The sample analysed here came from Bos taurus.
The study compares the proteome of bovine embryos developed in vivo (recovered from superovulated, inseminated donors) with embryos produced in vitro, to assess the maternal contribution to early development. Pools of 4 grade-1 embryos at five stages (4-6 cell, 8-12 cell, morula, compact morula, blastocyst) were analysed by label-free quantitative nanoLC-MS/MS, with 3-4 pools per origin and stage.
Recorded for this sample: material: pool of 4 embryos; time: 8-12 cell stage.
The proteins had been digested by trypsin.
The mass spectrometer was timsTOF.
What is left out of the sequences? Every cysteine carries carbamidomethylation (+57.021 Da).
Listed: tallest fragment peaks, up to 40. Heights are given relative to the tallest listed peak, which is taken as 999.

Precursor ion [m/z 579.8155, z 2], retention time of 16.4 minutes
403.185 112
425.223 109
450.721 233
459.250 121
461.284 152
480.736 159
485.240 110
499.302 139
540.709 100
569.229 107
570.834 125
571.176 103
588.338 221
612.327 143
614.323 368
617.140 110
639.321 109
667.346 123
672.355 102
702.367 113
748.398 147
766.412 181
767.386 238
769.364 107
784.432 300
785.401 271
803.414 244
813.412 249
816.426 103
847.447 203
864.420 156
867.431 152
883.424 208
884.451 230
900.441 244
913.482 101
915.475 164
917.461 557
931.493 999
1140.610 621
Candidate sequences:
1. QVFGIHTTQK [probable, 90%]
Precursor mass error: -2.5 ppm | Bonds covered: 4 of 9 | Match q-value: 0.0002 | Taxon: Bos taurus
Peak assignments: 459.250 y(4)-H2O, 614.323 y(5), 766.412 y(7)-H2O, 784.432 y(7), 867.431 b(8)-NH3, 884.451 b(8), 913.482 y(8)-H2O, 931.493 y(8)